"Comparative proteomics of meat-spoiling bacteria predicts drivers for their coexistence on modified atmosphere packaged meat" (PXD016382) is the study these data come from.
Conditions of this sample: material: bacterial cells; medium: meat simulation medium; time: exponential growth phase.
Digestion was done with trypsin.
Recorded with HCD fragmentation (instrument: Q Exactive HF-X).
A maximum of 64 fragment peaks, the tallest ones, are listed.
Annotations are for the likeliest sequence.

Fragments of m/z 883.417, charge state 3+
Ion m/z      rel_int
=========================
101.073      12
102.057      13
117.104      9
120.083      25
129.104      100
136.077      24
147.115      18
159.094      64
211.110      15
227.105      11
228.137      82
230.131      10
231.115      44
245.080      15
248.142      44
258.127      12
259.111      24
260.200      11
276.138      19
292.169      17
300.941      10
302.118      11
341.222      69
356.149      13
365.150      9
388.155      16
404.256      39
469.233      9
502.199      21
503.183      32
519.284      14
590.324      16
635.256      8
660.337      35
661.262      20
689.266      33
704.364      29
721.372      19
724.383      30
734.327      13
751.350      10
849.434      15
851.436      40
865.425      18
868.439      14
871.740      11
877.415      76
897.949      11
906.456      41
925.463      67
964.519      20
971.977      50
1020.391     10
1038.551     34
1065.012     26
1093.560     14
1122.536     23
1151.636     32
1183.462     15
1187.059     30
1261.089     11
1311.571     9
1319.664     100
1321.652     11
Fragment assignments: 147.12: y1 | 260.20: y2 | 404.26: y4 | 519.28: y5 | 590.32: y6 | 704.36: y7 | 851.44: y8 | 964.52: y9 | 1093.56: y10 | 1319.66: y12 | 660.34: y12^2+ | 724.38: y13^2+ | 849.43: y15^2+ | 906.46: y16^2+ | 971.98: y17^2+ | 1065.01: y18^2+ | 1122.54: y19^2+ | 1187.06: y20^2+ | 276.14: b2 | 129.10: y1-H2O | 897.95: y16-NH3^2+ | 258.13: b2-H2O | 259.11: b2-NH3 | 388.16: b3-NH3 | 502.20: b4-H2O | 503.18: b4-NH3 | 689.27: b5-NH3 | 1183.46: b9-H2O | 1311.57: b10-H2O | 101.07: a1 | 248.14: a2 | 877.42: prec-H2O^3+ | 227.11: int PE | 245.08: int ED | 292.17: int YK | 302.12: int DW | 356.15: int PEE | 365.15: int NSY | 469.23: int PEEL | 102.06: immonium E | 120.08: immonium F | 136.08: immonium Y | 159.09: immonium W
Peptide candidates:
1. QFEDWMNSYKPEELFNADGSLK, probability 99%
Modifications: none
Molecular formula: C119H170N28O39S
Theoretical neutral mass: 2647.1901 Da
Matched intensity: 70%
Order not fixed by the main ion series: Q1-F2, S8-Y9, P11-E12, G19-S20